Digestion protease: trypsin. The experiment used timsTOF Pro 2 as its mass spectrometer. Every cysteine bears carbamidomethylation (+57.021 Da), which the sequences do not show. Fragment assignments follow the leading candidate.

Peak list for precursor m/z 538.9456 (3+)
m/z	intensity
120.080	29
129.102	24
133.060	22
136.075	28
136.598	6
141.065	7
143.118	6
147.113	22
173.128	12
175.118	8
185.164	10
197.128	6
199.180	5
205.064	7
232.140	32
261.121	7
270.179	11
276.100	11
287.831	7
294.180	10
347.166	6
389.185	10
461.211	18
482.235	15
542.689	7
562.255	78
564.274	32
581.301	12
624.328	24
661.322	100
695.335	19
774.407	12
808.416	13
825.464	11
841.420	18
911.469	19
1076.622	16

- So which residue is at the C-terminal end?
  Arginine, i.e. R.

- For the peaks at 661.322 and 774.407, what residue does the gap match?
  The gap equals 113.085 and corresponds to leucine or isoleucine (L/I), which has a residue mass of 113.084.

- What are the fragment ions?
  - y6, 661.32
- y5, 562.26
- y2, 232.14
- b6-NH3, 564.27
- imm. Y, 136.08
- a2, 129.10
- b8, 841.42
- y4, 461.21
- b5, 482.24
- b6, 581.30
- y7, 774.41
- y1, 175.12
- PY internal, 261.12
- VP internal, 197.13
- y3, 347.17

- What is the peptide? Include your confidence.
  #1 VGPNNVPYIVTNDGR (99%)

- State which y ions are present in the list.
  y1, y2, y3, y4, y5, y6 and y7.

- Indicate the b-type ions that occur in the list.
  b5, b6 and b8.

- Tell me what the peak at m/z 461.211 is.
  The ion at m/z 461.211 is y4, corresponding to the last 4 residues (NDGR), charge 1+.